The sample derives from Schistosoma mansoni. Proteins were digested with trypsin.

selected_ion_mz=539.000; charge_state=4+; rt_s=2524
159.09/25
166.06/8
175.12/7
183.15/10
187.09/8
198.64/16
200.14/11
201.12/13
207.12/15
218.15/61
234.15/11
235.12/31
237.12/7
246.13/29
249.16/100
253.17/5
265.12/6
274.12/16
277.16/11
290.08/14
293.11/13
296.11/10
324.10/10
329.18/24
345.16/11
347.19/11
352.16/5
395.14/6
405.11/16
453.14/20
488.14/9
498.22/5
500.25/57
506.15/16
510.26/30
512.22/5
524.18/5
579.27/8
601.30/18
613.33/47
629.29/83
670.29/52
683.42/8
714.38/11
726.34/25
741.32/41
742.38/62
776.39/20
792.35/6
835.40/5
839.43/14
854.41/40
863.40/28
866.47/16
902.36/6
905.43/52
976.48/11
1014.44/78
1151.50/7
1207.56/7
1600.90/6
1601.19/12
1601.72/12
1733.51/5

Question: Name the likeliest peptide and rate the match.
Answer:
  YILRDDEPHC[Carbamidomethyl]LAC[Carbamidomethyl]YEAK (prob. 0.99)

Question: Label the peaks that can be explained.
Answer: 200.14 = y2-H2O; 201.12 = y2-NH3; 207.12 = PH-CO internal; 218.15 = y2; 235.12 = PH internal; 249.16 = a2; 265.12 = YE-CO internal; 277.16 = b2; 293.11 = YE internal; 296.11 = C[Carbamidomethyl]Y-CO internal; 324.10 = C[Carbamidomethyl]Y internal; 329.18 = y3-H2O; 345.16 = C[Carbamidomethyl]LA internal; 347.19 = y3; 453.14 = C[Carbamidomethyl]YE internal; 500.25 = LRDD internal; 510.26 = y4; 524.18 = AC[Carbamidomethyl]YE internal; 579.27 = PHC[Carbamidomethyl]LA internal; 670.29 = y5; 741.32 = y6; 776.39 = b6; 854.41 = y7; 905.43 = b7; 1014.44 = y8; 1151.50 = y9
Probably mixed in: C[Carbamidomethyl]EDTISWLDVHQSAEKHEYESK [z=5] - 234.15 = y2; 290.08 = b2; 405.11 = b3; 506.15 = b4; 792.35 = y6; 1207.56 = y10